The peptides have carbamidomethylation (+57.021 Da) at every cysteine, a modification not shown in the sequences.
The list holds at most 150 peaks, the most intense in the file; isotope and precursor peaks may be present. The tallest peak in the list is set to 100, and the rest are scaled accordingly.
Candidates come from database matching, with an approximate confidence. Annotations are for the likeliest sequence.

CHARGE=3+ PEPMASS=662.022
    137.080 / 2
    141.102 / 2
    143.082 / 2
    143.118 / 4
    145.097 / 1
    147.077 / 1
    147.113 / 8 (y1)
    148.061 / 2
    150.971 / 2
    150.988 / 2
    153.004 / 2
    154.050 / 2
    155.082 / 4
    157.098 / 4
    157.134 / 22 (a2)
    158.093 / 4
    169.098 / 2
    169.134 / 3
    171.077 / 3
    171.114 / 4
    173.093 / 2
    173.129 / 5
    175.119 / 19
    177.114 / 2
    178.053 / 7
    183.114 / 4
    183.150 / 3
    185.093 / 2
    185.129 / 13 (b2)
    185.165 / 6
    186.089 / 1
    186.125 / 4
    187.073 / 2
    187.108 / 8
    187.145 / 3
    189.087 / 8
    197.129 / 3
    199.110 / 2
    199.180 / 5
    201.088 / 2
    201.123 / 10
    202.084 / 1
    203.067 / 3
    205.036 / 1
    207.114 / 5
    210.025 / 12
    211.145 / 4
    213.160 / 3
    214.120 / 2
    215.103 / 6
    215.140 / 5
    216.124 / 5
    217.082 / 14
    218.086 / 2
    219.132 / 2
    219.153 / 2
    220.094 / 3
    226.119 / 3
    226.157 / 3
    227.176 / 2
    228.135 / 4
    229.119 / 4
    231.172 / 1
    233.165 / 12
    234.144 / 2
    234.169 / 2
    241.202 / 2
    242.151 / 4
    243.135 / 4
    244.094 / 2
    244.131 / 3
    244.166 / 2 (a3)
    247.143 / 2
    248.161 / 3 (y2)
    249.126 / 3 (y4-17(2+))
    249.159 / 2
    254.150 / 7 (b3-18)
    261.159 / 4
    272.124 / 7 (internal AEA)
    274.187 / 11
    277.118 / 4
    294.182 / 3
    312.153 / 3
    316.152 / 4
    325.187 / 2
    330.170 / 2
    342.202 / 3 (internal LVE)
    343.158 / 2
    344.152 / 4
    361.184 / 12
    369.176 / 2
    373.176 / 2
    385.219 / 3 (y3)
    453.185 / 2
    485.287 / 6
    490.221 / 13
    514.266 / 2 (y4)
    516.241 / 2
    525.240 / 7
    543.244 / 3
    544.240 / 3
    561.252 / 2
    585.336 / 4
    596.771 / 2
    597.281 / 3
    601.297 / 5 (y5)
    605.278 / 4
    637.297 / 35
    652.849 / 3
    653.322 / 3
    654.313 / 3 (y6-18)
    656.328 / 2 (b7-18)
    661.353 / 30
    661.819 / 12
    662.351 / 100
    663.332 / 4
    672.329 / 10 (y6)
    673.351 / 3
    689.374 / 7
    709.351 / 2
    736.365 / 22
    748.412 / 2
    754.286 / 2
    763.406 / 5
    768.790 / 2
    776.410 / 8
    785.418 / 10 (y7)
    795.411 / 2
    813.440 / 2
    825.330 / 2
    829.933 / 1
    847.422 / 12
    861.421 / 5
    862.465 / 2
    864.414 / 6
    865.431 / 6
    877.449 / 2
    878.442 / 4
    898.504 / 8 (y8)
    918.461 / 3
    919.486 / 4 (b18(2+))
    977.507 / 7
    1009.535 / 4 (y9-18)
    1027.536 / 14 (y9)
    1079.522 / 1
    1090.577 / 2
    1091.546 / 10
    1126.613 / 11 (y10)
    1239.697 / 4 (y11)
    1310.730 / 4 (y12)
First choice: ALSTTAEALVELLASEHTK
Probability: 99%
Mods: none; Molecular formula: C86H146N22O31; Monoisotopic mass: 1983.0524 Da; Matched intensity: 18%; Backbone bonds with an ion: 13 of 18; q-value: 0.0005; Source protein: Serine/threonine-protein kinase TEL1 (TEL1, P38110); Residues: 43-61; Organism: Saccharomyces cerevisiae

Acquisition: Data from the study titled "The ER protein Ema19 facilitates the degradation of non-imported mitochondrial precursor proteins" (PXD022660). Organisms in this study: Chlamydomonas reinhardtii and Saccharomyces cerevisiae. Conditions of this sample: material: cell lysate; medium: full medium with 2% glucose; extract: GFP-Trap co-immunoprecipitation, on-bead tryptic digest. enzyme=trypsin. Acquisition was done on Q Exactive HF. Fragment m/z values are singly charged equivalents where a charge could be assigned, and as recorded otherwise.